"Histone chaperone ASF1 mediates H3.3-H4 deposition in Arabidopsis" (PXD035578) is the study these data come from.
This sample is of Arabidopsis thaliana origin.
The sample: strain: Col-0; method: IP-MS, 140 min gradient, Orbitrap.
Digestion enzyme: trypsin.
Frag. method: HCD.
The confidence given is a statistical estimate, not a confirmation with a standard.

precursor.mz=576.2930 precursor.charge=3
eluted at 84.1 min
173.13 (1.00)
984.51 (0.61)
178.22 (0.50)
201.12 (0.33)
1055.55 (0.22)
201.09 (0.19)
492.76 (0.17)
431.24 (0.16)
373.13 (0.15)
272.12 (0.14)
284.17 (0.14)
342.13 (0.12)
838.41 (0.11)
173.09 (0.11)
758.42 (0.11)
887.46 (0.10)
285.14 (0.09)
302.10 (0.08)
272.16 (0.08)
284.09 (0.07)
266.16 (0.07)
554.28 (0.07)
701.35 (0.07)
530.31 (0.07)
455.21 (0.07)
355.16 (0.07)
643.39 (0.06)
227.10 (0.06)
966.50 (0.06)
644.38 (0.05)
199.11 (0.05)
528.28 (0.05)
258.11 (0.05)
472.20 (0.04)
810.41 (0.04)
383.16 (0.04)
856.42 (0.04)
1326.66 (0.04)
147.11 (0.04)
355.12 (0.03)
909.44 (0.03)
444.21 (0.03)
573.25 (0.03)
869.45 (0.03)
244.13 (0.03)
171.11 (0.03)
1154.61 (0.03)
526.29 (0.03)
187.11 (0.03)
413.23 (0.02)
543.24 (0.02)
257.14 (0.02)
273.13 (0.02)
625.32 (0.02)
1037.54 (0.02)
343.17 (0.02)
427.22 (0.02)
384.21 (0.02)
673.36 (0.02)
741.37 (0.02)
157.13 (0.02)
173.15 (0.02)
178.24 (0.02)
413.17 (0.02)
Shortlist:
- SLAEGDVAPEDLVFHK, 99%
PTMs: none
Calculated mass: 1725.8574 Da
Mass error: -0.1 ppm
Intensity explained: 79%
Backbone bonds with an ion: 13 of 15
Observed mass: 1725.857 Da
Termini: one end was not made by the enzyme
Residues whose order the peaks leave open: S1-L2, G5-D6
Assignments: 147.11 y1, 171.11 int VA, 173.09 int AE-CO, 173.13 a2, 199.11 int PE-CO, 201.09 int AE, 201.12 b2, 227.10 int PE, 257.14 int FH-CO, 258.11 int AEG, 266.16 y2-H2O, 272.12 int GDV, 272.16 b3, 284.09 int EGD-H2O, 284.17 y2, 285.14 int FH, 302.10 int EGD, 342.13 int PED, 373.13 int AEGD, 384.21 int VFH, 413.17 int APED, 413.23 y3-H2O, 431.24 y3, 455.21 int PEDL, 492.76 y8 2+, 528.28 y9 2+, 530.31 y4, 554.28 int PEDLV, 573.25 b6, 643.39 y5, 701.35 int PEDLVF, 758.42 y6, 869.45 y7-H2O, 887.46 y7, 966.50 y8-H2O, 984.51 y8, 1037.54 y9-H2O, 1055.55 y9, 1154.61 y10, 1326.66 y12